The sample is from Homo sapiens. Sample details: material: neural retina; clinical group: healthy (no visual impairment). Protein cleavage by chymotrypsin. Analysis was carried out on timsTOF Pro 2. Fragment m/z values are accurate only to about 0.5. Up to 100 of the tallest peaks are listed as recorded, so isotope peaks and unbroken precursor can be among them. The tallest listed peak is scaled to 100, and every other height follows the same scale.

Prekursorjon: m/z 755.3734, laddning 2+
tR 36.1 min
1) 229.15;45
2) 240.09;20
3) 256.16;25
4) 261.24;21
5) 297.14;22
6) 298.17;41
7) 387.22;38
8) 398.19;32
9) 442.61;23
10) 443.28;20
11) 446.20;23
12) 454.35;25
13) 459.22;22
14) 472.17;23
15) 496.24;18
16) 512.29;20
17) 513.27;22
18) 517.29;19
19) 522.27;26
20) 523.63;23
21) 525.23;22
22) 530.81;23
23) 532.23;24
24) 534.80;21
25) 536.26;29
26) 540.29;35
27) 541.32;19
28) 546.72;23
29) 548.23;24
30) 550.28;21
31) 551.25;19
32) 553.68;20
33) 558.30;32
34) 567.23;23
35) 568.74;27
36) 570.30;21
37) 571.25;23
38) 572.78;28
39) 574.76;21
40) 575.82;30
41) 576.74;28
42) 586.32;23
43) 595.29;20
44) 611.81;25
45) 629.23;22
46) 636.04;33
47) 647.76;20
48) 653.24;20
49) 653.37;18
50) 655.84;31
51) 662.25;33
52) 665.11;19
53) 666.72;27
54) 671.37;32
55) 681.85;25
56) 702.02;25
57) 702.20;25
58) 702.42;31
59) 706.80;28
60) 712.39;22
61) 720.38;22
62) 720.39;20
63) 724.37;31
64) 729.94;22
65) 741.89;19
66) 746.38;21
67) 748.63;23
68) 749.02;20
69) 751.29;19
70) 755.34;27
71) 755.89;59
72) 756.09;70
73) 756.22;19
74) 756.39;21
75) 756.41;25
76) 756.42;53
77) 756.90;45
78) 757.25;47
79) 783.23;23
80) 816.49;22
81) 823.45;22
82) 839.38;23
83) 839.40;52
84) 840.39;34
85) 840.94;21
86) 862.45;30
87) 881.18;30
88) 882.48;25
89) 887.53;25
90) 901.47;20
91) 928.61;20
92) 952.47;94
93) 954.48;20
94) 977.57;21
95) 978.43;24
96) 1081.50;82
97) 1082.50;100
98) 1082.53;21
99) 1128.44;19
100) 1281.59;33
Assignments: 297.14: y2 +DY | 398.19: y3 +T | 724.37: y6 +RIG | 839.40: y7 +D | 952.47: y8 +L | 1081.50: y9 +E | 1281.59: y11 +SL | 229.15: b2 +DI | 558.30: b5 +SLE | 671.37: b6 +L | 550.28: y5-H2O | 298.17: b3-H2O | 540.29: b5-H2O | 653.37: b6-H2O | 746.38: p-H2O++ | 840.39: y7 13C
Potential peptides: {"DISLELDRIGTDY": "99%"}
PTMs: none | Error: -2.4 ppm | Matched intensity: 22% | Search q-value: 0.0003 | Protein: Interphotoreceptor matrix proteoglycan 2 (IMPG2, Q9BZV3) | Position in protein: 837-849 | Order not shown by the fragments: D1-I2, S3-L4, R8-G10, D12-Y13